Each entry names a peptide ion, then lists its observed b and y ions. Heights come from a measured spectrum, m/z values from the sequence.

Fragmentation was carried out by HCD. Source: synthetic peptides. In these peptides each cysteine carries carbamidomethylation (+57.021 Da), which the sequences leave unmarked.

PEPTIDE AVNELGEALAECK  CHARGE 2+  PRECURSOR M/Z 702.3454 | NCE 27
147.113 2 y1
171.113 13 b2
285.156 14 b3
307.143 17 y2
414.198 29 b4
436.186 10 y3
507.223 22 y4
527.282 9 b5
584.304 2 b6
617.293 5 y11²⁺
620.307 12 y5
691.344 19 y6
713.346 2 b7
784.384 4 b8
820.387 11 y7
877.408 100 y8
897.468 3 b9
968.505 1 b10
990.492 37 y9
1119.535 11 y10
1233.578 18 y11

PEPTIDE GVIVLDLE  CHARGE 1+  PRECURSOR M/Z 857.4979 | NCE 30
148.060 3 y1
157.097 3 b2
261.145 12 y2
270.181 100 b3
369.250 51 b4
376.171 3 y3
482.334 7 b5
489.255 4 y4
588.324 3 y5
597.361 15 b6
710.445 2 b7

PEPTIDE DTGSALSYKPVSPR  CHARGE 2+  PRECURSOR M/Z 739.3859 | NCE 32
175.119 5 y1
217.082 11 b2
272.172 10 y2
274.103 6 b3
359.204 11 y3
361.135 11 b4
432.173 18 b5
458.272 3 y4
467.261 8 y8²⁺
523.803 12 y9²⁺
545.257 11 b6
555.325 100 y5
559.322 13 y10²⁺
602.838 9 y11²⁺
631.349 19 y12²⁺
632.289 5 b7
681.872 18 y13²⁺
683.420 35 y6
795.352 2 b8
846.483 39 y7
933.515 93 y8
1046.599 40 y9
1117.636 18 y10
1119.568 1 b11
1204.668 5 y11
1261.690 10 y12

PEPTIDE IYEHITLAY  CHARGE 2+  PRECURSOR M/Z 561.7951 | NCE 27
182.081 100 y1
253.118 43 y2
277.155 3 b2
366.202 2 y3
379.198 4 b6²⁺
435.740 3 b7²⁺
471.258 2 b8²⁺
543.256 14 b4
656.340 16 b5
757.388 33 b6
846.436 4 y7
870.472 33 b7
941.509 49 b8
1009.499 5 y8

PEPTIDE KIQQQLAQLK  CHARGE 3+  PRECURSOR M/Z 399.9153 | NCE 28
147.113 26 y1
185.626 1 b3²⁺
230.150 3 y4²⁺
242.186 15 b2
249.655 7 b4²⁺
260.197 25 y2
286.692 3 y5²⁺
313.685 3 b5²⁺
370.245 29 b3
388.255 14 y3
405.745 4 b7²⁺
459.293 100 y4
469.775 2 b8²⁺
498.303 20 b4
572.377 40 y5
626.362 19 b5